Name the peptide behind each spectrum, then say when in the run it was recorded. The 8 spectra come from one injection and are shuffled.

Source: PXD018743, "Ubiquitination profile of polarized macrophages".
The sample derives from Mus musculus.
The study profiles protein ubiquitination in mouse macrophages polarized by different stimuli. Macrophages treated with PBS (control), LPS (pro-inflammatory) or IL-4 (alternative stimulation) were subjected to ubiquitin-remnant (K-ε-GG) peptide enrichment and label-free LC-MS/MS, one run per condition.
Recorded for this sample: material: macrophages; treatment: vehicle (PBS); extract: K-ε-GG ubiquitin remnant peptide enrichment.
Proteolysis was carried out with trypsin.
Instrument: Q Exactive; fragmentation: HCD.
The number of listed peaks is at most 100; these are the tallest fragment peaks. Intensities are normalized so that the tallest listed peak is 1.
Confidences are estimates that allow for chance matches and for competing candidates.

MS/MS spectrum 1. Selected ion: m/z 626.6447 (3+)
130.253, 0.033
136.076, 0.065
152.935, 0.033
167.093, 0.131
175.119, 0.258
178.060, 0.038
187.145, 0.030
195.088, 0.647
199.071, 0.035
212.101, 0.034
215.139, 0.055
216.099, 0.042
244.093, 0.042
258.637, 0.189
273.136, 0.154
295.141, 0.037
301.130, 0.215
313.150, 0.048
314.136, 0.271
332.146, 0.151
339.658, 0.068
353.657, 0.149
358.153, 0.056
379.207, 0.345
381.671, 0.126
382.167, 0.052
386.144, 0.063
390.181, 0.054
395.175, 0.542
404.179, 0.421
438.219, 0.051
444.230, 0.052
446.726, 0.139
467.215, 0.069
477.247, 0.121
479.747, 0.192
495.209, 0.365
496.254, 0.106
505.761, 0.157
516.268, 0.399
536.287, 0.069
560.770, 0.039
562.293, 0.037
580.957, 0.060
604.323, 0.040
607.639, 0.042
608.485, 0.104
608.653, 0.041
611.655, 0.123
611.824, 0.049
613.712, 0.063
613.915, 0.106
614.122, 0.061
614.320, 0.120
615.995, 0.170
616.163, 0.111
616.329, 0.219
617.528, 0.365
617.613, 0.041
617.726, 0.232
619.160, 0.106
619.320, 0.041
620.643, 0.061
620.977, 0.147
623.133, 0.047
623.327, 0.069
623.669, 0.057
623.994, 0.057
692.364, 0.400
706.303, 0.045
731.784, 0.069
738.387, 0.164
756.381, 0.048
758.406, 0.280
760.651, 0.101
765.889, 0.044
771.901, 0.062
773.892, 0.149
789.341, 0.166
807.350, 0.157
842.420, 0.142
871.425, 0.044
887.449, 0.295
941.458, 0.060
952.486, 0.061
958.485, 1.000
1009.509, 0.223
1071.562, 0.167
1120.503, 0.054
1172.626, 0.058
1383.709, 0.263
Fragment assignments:
175.119 → y1 +R
379.207 → y3 +GF
516.268 → y4 +H
258.637 → y4++
758.406 → y5 +K(gg)
887.449 → y6 +E
444.230 → y6++
958.485 → y7 +A
479.747 → y7++
1071.562 → y8 +I
536.287 → y8++
1172.626 → y9 +T
1383.709 → y11 +PN
692.364 → y11++
773.892 → y12++ +Y
842.420 → y13++ +H
580.957 → y14+++ +G
195.088 → b2 +HG
332.146 → b3 +H
495.209 → b4 +Y
706.303 → b6 +PN
353.657 → b6++
807.350 → b7 +T
404.179 → b7++
1120.503 → b10 +IAE
560.770 → b10++
941.458 → y7-NH3
314.136 → b3-H2O
789.341 → b7-H2O
395.175 → b7-H2O++
167.093 → a2
467.215 → a4
620.643 → p-H2O+++
187.145 → int(TI-CO)
212.101 → int(PN)
215.139 → int(TI)
216.099 → int(NT)
273.136 → int(HY-CO)
295.141 → int(PNT-H2O)
301.130 → int(HY)
313.150 → int(PNT)
358.153 → int(GHY)
136.076 → immonium Y
Peptide call: HGHYPNTIAEK(gg)HGFR
Estimated confidence: almost certain, 99%
RT (min): 28.1

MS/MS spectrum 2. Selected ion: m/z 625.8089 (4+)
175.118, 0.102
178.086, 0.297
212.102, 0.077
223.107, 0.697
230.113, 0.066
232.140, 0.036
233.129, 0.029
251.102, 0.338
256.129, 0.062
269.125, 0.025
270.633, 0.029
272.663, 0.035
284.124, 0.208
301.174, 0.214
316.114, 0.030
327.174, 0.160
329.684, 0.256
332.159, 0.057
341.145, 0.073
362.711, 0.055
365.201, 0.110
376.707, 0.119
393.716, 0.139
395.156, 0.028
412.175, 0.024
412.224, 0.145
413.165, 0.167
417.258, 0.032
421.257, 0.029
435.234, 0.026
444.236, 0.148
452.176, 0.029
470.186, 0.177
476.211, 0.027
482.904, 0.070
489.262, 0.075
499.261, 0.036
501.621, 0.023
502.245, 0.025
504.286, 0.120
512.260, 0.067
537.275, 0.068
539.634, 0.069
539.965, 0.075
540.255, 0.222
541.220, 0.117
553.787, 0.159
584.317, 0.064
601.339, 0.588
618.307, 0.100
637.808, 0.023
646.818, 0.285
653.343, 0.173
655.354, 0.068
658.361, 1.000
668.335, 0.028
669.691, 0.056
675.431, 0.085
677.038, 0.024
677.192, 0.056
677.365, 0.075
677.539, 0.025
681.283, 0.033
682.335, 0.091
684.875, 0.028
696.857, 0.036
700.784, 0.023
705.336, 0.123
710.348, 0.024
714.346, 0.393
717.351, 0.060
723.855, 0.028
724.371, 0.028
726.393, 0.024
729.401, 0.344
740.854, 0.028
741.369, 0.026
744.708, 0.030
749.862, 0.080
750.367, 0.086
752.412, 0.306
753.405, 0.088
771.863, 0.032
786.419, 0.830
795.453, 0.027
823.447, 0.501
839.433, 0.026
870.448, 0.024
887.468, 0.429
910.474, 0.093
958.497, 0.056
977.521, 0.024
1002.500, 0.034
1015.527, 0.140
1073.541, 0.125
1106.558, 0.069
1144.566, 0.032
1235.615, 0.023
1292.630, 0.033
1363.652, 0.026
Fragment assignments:
175.118 → y1 +R
417.258 → y2 +K(gg)
504.286 → y3 +S
601.339 → y4 +P
301.174 → y4++
658.361 → y5 +G
329.684 → y5++
729.401 → y6 +A
365.201 → y6++
786.419 → y7 +G
393.716 → y7++
887.468 → y8 +T
444.236 → y8++
958.497 → y9 +A
1015.527 → y10 +G
1144.566 → y11 +E
714.346 → y14++ +PGE
749.862 → y15++ +A
251.102 → b2 +YS
1002.500 → b9
1073.541 → b10 +A
537.275 → b10++
771.863 → b15++
584.317 → y4-NH3
870.448 → y8-NH3
435.234 → y8-H2O++
499.261 → y10-H2O++
705.336 → y14-H2O++
740.854 → y15-H2O++
223.107 → a2
212.102 → int(GAT-H2O)
230.113 → int(GAT)
256.129 → int(SPA)
284.124 → int(PGE)
316.114 → int(GEE)
332.159 → int(PAY)
413.165 → int(PGEE)
421.257 → int(AHLV)
470.186 → int(PGEEG)
540.255 → int(PAYAH)
653.343 → int(PAYAHL)
750.367 → y15++ M+1
Peptide call: YSPAYAHLVAPGEEGATGAGPSK(gg)R
Estimated confidence: almost certain, 99%
RT (min): 43.8

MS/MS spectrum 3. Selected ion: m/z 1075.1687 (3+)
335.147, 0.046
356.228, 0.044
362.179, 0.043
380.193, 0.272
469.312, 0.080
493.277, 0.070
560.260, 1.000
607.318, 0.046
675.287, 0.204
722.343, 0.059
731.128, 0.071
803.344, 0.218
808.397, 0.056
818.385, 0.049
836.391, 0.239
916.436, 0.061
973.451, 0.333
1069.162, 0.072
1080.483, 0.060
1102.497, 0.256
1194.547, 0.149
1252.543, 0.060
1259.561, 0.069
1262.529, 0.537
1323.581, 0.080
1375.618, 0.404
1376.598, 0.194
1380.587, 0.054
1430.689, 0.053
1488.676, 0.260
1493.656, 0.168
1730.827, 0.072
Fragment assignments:
335.147 → y2 +C(cam)R
560.260 → y4 +PQ
675.287 → y5 +D
803.344 → y6 +Q
916.436 → y7 +L
973.451 → y8 +G
1102.497 → y9 +E
1262.529 → y10 +C(cam)
1375.618 → y11 +L
1488.676 → y12 +L
1730.827 → y13 +K(gg)
1194.547 → y20++
380.193 → b3 +ELH
493.277 → b4 +L
607.318 → b5 +N
722.343 → b6 +D
836.391 → b7 +N
1080.483 → b9 +PM(ox)
1252.543 → b11 +GD
1323.581 → b12 +A
1380.587 → b13 +G
1493.656 → b14 +L
362.179 → b3-H2O
818.385 → b7-H2O
1259.561 → b12-CH4SO
808.397 → a7
1069.162 → p-H2O+++
356.228 → int(LK(gg))
469.312 → int(LK(gg)L)
Peptide call: ELHLNDNPM(ox)GDAGLK(gg)LLC(cam)EGLQDPQC(cam)R
Estimated confidence: almost certain, 99%
RT (min): 67.1

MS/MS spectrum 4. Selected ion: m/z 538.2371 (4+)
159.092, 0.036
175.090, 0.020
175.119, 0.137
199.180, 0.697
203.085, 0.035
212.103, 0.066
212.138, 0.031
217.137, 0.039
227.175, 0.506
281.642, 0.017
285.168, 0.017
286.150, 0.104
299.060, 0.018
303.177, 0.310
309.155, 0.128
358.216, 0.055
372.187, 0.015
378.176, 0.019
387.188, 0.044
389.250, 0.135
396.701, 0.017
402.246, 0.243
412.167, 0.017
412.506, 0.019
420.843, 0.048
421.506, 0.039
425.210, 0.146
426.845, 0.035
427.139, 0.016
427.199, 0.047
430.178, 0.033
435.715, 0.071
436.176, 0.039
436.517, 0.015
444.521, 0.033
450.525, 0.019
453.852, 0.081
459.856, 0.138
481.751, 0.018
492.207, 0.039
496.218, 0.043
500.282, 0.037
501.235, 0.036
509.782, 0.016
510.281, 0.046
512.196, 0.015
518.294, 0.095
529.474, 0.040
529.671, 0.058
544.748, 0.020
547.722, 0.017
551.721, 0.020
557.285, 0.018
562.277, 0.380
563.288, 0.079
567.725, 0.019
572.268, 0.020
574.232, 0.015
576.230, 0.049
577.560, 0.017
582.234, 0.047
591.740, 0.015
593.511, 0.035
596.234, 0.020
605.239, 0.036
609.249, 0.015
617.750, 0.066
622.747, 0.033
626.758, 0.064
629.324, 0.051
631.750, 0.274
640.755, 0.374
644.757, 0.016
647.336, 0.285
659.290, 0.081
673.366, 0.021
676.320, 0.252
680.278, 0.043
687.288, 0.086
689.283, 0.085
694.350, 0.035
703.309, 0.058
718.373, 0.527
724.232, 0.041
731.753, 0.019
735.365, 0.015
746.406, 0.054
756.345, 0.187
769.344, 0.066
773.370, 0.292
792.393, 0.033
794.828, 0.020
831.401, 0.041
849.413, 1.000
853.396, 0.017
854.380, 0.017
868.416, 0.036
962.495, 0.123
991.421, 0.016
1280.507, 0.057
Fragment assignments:
175.119 → y1 +R
303.177 → y2 +Q
402.246 → y3 +V
562.277 → y4 +C(cam)
281.642 → y4++
676.320 → y5 +N
773.370 → y6 +P
387.188 → y6++
435.715 → y7++ +P
427.139 → b3 +EC(cam)H
724.232 → b5 +C(cam)H
512.196 → b7++ +K(gg)G
605.239 → b8++ +W
1280.507 → b9 +A
640.755 → b9++
689.283 → b10++ +P
459.856 → b10+++
492.207 → b11+++ +P
794.828 → b12++ +N
285.168 → y2-H2O
286.150 → y2-NH3
659.290 → y5-NH3
756.345 → y6-NH3
853.396 → y7-NH3
427.199 → y7-NH3++
596.234 → b8-H2O++
631.750 → b9-H2O++
680.278 → b10-H2O++
309.155 → int(PPN)
557.285 → int(K(gg)GWA)
159.092 → immonium W
Peptide call: EC(cam)HC(cam)HK(gg)GWAPPNC(cam)VQR
Estimated confidence: almost certain, 99%
RT (min): 29.4

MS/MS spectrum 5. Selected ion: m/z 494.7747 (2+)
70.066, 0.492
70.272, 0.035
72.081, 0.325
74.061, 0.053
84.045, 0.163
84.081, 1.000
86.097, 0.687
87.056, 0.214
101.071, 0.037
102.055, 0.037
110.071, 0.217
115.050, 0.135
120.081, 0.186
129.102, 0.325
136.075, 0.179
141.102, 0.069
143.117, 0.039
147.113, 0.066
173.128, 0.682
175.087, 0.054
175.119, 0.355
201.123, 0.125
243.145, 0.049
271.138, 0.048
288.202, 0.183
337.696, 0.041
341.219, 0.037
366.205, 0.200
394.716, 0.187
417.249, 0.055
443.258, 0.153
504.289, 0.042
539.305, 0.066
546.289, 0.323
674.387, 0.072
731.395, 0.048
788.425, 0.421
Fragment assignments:
175.119 → y1 +R
288.202 → y2 +I
417.249 → y3 +E
546.289 → y4 +E
788.425 → y5 +K(gg)
394.716 → y5++
201.123 → b2 +SL
443.258 → b3 +K(gg)
173.128 → a2
84.045 → immonium E-H2O
86.097 → immonium L/I
102.055 → immonium E
Peptide call: SLK(gg)EEIR
Estimated confidence: almost certain, 99%
RT (min): 29.1

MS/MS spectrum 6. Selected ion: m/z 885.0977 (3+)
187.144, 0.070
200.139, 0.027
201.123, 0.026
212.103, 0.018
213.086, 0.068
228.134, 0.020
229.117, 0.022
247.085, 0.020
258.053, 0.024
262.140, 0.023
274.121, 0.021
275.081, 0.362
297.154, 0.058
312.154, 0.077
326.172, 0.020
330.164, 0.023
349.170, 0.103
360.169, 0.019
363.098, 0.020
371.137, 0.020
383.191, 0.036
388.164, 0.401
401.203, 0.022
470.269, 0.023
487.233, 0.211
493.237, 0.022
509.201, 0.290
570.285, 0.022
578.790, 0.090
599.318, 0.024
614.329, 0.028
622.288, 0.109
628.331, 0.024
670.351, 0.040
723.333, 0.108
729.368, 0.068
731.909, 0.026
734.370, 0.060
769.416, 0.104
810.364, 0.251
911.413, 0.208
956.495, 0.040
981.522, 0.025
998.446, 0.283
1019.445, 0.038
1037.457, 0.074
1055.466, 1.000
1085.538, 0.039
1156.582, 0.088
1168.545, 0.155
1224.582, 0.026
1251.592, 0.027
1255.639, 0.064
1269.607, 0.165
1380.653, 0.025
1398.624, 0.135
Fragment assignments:
262.140 → y2 +DK
349.170 → y3 +S
509.201 → y4 +C(cam)
622.288 → y5 +I
723.333 → y6 +T
810.364 → y7 +S
911.413 → y8 +T
998.446 → y9 +S
1055.466 → y10 +G
1168.545 → y11 +L
1269.607 → y12 +T
1398.624 → y13 +E
275.081 → b2 +NC(cam)
388.164 → b3 +L
487.233 → b4 +V
729.368 → b5 +K(gg)
956.495 → b7 +NL
1085.538 → b8 +E
1156.582 → b9 +A
578.790 → b9++
1255.639 → b10 +V
628.331 → b10++
1037.457 → y10-H2O
1251.592 → y12-H2O
258.053 → b2-NH3
371.137 → b3-NH3
570.285 → b9-NH3++
734.370 → b12-H2O++
247.085 → a2
360.169 → a3
200.139 → int(NL-CO)
201.123 → int(VE-CO)
228.134 → int(NL)
229.117 → int(VE)
274.121 → int(C(cam)L)
312.154 → int(VET-H2O)
330.164 → int(VET)
363.098 → int(C(cam)SD)
401.203 → int(AVET)
470.269 → int(K(gg)NL)
Peptide call: NC(cam)LVK(gg)NLEAVETLGSTSTIC(cam)SDK
Estimated confidence: almost certain, 99%
RT (min): 68.1

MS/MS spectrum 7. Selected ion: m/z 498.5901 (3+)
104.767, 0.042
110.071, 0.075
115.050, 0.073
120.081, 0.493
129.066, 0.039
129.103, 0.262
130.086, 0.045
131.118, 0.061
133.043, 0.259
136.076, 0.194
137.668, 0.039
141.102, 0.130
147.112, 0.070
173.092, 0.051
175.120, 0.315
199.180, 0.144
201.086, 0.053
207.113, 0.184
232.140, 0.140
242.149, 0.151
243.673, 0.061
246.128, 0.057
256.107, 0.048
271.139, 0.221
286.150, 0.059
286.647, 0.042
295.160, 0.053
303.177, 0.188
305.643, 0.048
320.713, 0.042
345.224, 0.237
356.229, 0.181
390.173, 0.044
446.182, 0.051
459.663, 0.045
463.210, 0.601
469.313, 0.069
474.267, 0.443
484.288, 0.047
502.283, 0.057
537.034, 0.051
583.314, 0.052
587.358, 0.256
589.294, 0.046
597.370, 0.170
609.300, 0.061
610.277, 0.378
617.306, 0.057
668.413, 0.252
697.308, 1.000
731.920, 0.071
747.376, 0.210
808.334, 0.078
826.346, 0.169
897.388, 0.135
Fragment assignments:
175.120 → y1 +R
303.177 → y2 +Q
463.210 → y3 +C(cam)
610.277 → y4 +F
305.643 → y4++
697.308 → y5 +S
826.346 → y6 +E
897.388 → y7 +A
356.229 → b2 +LK(gg)
469.313 → b3 +L
597.370 → b4 +Q
668.413 → b5 +A
286.150 → y2-NH3
446.182 → y3-NH3
808.334 → y6-H2O
747.376 → p++
173.092 → int(AE-CO)
201.086 → int(AE)
242.149 → int(LQ)
484.288 → int(K(gg)LQ)
120.081 → immonium F
133.043 → immonium C(cam)
Peptide call: LK(gg)LQAESFC(cam)QR
Estimated confidence: almost certain, 99%
RT (min): 43.3

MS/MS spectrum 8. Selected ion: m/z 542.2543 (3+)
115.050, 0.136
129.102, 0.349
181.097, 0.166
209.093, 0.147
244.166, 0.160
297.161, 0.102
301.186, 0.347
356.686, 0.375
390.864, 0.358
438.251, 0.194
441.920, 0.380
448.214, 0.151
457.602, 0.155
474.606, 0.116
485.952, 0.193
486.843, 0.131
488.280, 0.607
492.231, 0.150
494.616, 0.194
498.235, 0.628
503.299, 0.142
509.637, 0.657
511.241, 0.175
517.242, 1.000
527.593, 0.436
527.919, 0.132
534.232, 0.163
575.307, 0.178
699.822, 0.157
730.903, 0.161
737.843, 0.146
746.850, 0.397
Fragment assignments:
244.166 → y2 +PK
301.186 → y3 +G
438.251 → y4 +H
575.307 → y5 +H
356.686 → y6++ +H
699.822 → y11++
129.102 → y1-H2O
534.232 → y9-H2O++
209.093 → b2-H2O
Peptide call: EPAK(gg)EEDHHHGPK
Estimated confidence: almost certain, 99%
RT (min): 14.0